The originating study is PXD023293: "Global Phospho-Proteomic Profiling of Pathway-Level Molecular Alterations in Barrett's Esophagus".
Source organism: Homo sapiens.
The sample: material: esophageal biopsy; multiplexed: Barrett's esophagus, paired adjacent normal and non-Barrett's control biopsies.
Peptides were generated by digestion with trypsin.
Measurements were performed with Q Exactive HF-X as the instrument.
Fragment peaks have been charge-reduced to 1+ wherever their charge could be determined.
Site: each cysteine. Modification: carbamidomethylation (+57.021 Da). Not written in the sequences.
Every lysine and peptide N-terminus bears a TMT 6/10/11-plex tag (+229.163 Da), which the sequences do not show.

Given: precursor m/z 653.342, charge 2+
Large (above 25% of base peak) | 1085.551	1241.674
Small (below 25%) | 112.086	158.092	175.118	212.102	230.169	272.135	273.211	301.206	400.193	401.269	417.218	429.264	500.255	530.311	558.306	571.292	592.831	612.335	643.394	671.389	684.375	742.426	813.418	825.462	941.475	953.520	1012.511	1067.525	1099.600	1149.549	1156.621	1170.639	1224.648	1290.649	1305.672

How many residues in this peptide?
Residues: 9.

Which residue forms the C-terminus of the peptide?
The residue is arginine (R).

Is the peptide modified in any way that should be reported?
Yes, as follows: oxidation on M6.

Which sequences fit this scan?
AQEIAM[Oxidation]QNR
Estimated confidence: very strong

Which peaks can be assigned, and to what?
  112.09 Imm-R-NH3
  158.09 y1-NH3
  175.12 y1
  230.17 intact tag
  272.14 y2-NH3
  273.21 a1
  301.21 b1
  400.19 y3-NH3
  401.27 a2
  417.22 y3
  429.26 b2
  500.26 y4-CH4SO
  530.31 a3
  558.31 b3
  571.29 y5-CH4SO
  643.39 a4
  671.39 b4
  684.38 y6-CH4SO
  742.43 b5
  813.42 y7-CH4SO
  825.46 b6-CH4SO
  941.48 y8-CH4SO
  953.52 b7-CH4SO
  1305.67 parent